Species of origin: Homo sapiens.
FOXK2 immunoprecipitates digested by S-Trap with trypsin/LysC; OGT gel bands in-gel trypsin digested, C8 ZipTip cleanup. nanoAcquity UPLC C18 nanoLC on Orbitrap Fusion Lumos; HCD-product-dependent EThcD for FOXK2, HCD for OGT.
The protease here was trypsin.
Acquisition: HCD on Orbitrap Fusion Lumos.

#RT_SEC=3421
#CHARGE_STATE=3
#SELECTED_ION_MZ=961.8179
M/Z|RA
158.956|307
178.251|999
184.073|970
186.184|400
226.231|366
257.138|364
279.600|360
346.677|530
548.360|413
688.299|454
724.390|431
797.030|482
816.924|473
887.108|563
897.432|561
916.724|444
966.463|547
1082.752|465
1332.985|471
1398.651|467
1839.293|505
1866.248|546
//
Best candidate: no peptide assigned
Neutral mass: 2882.432 Da